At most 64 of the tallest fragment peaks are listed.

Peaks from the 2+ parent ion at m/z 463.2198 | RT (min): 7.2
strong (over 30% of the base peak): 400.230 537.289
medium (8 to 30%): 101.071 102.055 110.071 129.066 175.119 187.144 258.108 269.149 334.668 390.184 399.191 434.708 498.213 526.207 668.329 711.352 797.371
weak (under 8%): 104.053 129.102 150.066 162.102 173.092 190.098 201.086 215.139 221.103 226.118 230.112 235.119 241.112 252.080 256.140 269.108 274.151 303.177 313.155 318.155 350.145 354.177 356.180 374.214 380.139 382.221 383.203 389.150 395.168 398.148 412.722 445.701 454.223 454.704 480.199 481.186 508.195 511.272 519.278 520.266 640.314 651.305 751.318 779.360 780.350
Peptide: GAEMHPQR
Estimated confidence: high
Mods: none
Formula: C37H60N14O12S
Cleavages seen: 7 of 7
Observed mass: 924.425 Da
Order not fixed by the main ion series: none
Labelled peaks:
mz,ion
175.119,y1
303.177,y2
400.230,y3
537.289,y4
269.149,y4++
668.329,y5
334.668,y5++
797.371,y6
399.191,y6++
434.708,y7++
129.066,b2
258.108,b3
389.150,b4
526.207,b5
751.318,b7
382.221,y3-H2O
383.203,y3-NH3
519.278,y4-H2O
520.266,y4-NH3
651.305,y5-NH3
779.360,y6-H2O
780.350,y6-NH3
390.184,y6-H2O++
508.195,b5-H2O
101.071,a2
230.112,a3
498.213,a5
454.704,prec-NH3++
173.092,int. AE-CO
201.086,int. AE
226.118,int. PQ
235.119,int. HP
241.112,int. MH-CO
269.108,int. MH
380.139,int. EMH-H2O
398.148,int. EMH
102.055,immonium E
104.053,immonium M
110.071,immonium H
Probable second peptide in the scan: TLAEHGAAR [z=2] - b2 215.139, y4 374.214, y5 511.272, y6 640.314, y7 711.352

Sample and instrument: Material from Akkermansia muciniphila ATCC BAA-835 was analysed. The digestion used trypsin. The spectra come from Orbitrap Exploris 480, and fragmentation was by HCD.